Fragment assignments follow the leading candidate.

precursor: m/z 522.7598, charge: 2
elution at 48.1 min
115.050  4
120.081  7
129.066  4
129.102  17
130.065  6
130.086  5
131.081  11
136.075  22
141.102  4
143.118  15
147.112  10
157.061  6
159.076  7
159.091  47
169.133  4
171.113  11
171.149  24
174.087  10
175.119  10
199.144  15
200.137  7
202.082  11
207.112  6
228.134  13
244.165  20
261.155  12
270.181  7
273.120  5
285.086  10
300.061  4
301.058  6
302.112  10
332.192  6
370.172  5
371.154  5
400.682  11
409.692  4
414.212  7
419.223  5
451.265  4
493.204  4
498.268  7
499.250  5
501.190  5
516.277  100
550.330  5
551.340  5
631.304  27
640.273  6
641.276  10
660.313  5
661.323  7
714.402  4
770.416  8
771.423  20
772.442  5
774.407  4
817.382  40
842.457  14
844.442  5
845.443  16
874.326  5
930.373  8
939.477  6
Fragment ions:
m/z 115.050: b2
m/z 129.102: y1-H2O
m/z 130.086: y1-NH3
m/z 131.081: internal SA-CO
m/z 143.118: internal GI-CO
m/z 147.112: y1
m/z 159.076: internal SA
m/z 159.091: Imm-W
m/z 171.113: internal GI
m/z 200.137: a3
m/z 228.134: b3
m/z 261.155: y2
m/z 273.120: internal SAN
m/z 302.112: internal WD
m/z 332.192: y3
m/z 370.172: internal PSAN
m/z 371.154: internal DPSA
m/z 400.682: y7-NH3++
m/z 414.212: b4
m/z 419.223: y4
m/z 498.268: y5-H2O
m/z 499.250: y5-NH3
m/z 516.277: y5
m/z 631.304: y6
m/z 817.382: y7
Potential peptides: {"GGIWDPSANK": "99%"}
PTMs: none
Formula: C46H69N13O15
Calculated monoisotopic mass: 1043.5036 Da
Backbone bonds with an ion: 8 of 9
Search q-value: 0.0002
Protein match: SMP-30/Gluconolactonase/LRE-like region domain-containing protein (AXG93_4751s1120, A0A176VF38)
Protein's organism: Marchantia polymorpha

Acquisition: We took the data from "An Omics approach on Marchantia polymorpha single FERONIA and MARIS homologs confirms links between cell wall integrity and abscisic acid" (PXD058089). Organism(s): Marchantia polymorpha. Recorded for this sample: run type: fraction series; material: thallus with rhizoids; pooled conditions: Tak-1, Tak-2, Mpfer-1, Mpmri-1; extract: strong cation exchange fractionation; fraction: SCX fraction 6. Digestion: trypsin. For these measurements the instrument was Q Exactive Plus and fragmentation was done by HCD.